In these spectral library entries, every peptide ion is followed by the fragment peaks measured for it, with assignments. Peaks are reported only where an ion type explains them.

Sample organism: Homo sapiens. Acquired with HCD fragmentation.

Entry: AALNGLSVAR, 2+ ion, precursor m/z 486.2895
<115.088, 15> "a2"
<143.083, 18> "b2"
<157.135, 7> "internal AL-CO"
<158.093, 2> "y1-NH3"
<175.121, 12> "y1"
<185.130, 5> "internal AL"
<200.141, 2> "internal LN-CO"
<228.136, 12> "internal LN"
<229.132, 5> "y2-NH3"
<246.158, 8> "y2"
<256.167, 11> "b3"
<285.158, 7> "internal LNG"
<299.174, 1> "internal ALN"
<345.227, 10> "y3"
<353.186, 2> "b4-NH3"
<406.247, 4> "y8-H2O 2+"
<410.207, 5> "b5-NH3"
<427.232, 3> "b5"
<432.260, 67> "y4"
<545.345, 22> "y5"
<584.355, 2> "y6-H2O"
<602.367, 72> "y6"
<698.401, 2> "y7-H2O"
<699.384, 20> "y7-NH3"
<716.410, 100> "y7"
<812.469, 16> "y8-NH3"
<829.494, 29> "y8"
<900.538, 2> "y9"
Certainty: 0.99

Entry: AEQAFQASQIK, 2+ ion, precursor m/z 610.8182
<101.071, 100> "Imm-Q"
<102.055, 21> "Imm-E"
<120.081, 45> "Imm-F"
<129.102, 28> "y1-H2O"
<130.086, 21> "y1-NH3"
<147.113, 37> "y1"
<173.092, 74> "a2"
<183.076, 7> "b2-H2O"
<201.087, 64> "b2"
<260.196, 24> "y2"
<287.134, 11> "internal QAS"
<311.136, 15> "b3-H2O"
<329.146, 44> "b3"
<347.171, 23> "internal QAF"
<371.229, 10> "y3-NH3"
<388.255, 9> "y3"
<400.179, 19> "b4"
<418.208, 8> "internal AFQA"
<475.287, 38> "y4"
<501.771, 31> "y9-H2O 2+"
<529.239, 8> "b5-H2O"
<546.326, 54> "y5"
<656.370, 8> "y6-H2O"
<657.357, 30> "y6-NH3"
<674.385, 35> "y6"
<821.450, 67> "y7"
<892.488, 48> "y8"
<1003.524, 17> "y9-NH3"
<1020.541, 15> "y9"
Certainty: 0.99

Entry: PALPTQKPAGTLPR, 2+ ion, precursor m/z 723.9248
<101.071, 16> "Imm-Q"
<129.066, 4> "internal AG"
<141.102, 20> "a2"
<169.097, 100> "b2"
<171.113, 16> "internal PT-CO"
<175.119, 23> "y1"
<199.108, 5> "internal PT"
<255.144, 8> "y2-NH3"
<257.161, 8> "internal QK"
<272.169, 5> "y2"
<282.181, 28> "b3"
<309.155, 16> "internal PTQ-H2O"
<327.167, 15> "internal PTQ"
<455.261, 12> "internal PTQK"
<574.329, 8> "y11-H2O 2+"
<583.336, 57> "y11 2+"
<639.882, 18> "y12 2+"
<711.414, 82> "y7"
<715.407, 4> "precursor-NH3 2+"
<839.509, 24> "y8"
<967.563, 5> "y9"
<1068.617, 8> "y10"
<1165.667, 71> "y11"
Certainty: 0.99